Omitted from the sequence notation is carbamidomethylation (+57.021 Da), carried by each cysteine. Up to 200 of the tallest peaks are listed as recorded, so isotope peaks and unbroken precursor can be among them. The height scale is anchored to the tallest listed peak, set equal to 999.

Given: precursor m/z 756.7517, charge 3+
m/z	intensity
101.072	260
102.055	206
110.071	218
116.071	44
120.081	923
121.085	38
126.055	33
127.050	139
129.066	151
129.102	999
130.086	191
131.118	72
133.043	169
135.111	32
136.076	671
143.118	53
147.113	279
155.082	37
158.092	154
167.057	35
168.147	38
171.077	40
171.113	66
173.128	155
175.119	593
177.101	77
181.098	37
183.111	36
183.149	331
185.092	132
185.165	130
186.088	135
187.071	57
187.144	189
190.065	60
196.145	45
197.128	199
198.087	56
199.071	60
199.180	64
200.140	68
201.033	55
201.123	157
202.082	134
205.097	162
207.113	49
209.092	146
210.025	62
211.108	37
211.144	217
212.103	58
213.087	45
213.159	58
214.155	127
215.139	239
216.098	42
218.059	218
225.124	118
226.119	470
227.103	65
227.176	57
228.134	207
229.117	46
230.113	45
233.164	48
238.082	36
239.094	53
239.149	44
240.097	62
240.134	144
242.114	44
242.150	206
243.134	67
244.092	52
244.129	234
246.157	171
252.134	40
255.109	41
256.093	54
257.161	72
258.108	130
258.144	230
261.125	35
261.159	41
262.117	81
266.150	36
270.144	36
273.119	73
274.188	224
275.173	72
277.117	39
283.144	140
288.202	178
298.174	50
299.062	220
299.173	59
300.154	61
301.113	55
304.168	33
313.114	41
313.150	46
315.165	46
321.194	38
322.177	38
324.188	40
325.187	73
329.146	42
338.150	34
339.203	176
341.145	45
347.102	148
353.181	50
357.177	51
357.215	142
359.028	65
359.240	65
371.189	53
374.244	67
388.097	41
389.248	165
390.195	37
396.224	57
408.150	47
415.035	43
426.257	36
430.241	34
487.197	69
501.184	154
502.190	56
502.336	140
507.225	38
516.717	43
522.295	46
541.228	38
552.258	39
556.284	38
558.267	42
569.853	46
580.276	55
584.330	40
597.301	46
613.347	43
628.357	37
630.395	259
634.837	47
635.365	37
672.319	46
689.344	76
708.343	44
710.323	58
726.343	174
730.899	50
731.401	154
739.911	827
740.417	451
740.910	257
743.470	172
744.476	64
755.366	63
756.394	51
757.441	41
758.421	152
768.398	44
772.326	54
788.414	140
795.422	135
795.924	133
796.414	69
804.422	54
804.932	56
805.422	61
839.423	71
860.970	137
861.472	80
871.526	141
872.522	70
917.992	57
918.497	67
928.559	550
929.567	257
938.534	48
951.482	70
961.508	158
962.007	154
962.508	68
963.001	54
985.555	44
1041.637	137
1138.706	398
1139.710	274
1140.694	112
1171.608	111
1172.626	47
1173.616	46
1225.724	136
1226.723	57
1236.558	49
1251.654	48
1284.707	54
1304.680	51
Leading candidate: QLENGTTLGQSPLGQIQLTIR picked at isotope +1
Estimated confidence: probable, 90%
Elemental formula: C97H167N29O33
Monoisotopic mass: 2266.2281 Da
Bond coverage: 13 of 20
Protein match: Extended synaptotagmin-2 (ESYT2, A0FGR8)
Identified fragments:
m/z 101.072: a1
m/z 102.055: E immonium
m/z 158.092: y1-17
m/z 175.119: y1
m/z 214.155: a2
m/z 225.124: b2-17
m/z 242.150: b2
m/z 255.109: int(NGT-18)
m/z 273.119: int(NGT)
m/z 288.202: y2
m/z 298.174: int(SPL)
m/z 299.173: int(LGQ)
m/z 301.113: int(ENG)
m/z 313.150: int(QSP)
m/z 353.181: b3-18
m/z 357.177: int(LEN)
m/z 371.189: b3
m/z 389.248: y3
m/z 396.224: int(PLGQ)
m/z 502.336: y4
m/z 569.853: y10^2
m/z 630.395: y5
m/z 726.343: b7-18
m/z 743.470: y6
m/z 744.476: y6+i
m/z 839.423: b8-18
m/z 871.526: y7
m/z 928.559: y8
m/z 929.567: y8+i
m/z 1041.637: y9
m/z 1138.706: y10
m/z 1139.710: y10+i
m/z 1225.724: y11
m/z 1226.723: y11+i

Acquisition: organism=Homo sapiens. The sample: material: purified centrosomes; extract: centrosome fraction; method: nanoLC-MS/MS, Q Exactive. Proteins were cut into peptides with trypsin. The experiment used HCD for fragmentation.